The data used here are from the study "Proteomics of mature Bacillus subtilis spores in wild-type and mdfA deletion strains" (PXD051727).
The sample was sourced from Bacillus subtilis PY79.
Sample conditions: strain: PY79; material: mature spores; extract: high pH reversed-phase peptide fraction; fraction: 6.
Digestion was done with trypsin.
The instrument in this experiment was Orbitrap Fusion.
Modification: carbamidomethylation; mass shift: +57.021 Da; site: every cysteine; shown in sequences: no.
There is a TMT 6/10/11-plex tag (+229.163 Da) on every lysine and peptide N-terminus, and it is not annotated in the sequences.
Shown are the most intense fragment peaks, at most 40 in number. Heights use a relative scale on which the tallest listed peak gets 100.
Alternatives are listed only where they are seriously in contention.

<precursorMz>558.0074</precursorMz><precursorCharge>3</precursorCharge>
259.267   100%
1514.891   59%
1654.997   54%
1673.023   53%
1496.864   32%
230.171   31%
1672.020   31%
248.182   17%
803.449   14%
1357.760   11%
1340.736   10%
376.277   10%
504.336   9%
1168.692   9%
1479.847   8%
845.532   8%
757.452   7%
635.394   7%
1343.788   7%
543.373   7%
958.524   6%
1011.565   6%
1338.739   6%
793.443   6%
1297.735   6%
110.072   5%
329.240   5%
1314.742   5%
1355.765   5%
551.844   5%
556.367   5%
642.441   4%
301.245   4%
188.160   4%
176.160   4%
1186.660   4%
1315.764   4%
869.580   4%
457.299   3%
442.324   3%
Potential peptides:
  VLTVARPSDQK | 0.90
Mods: only the fixed ones | Calculated mass: 1671.0085 Da | Error: -4.9 ppm | Protein match: Large ribosomal subunit protein uL6 (rplF, P46898) | Position in protein: 50-60
Marked peaks:
376.277	y1 +K
504.336	y2 +Q
803.449	y5 +PSD
1343.788	y10
329.240	b1 +V
442.324	b2 +L
543.373	b3 +T
642.441	b4 +V
869.580	b6 +AR
1168.692	b9 +PSD
301.245	a1
1672.020	precursor
230.171	intact tag
1673.023	precursor M+1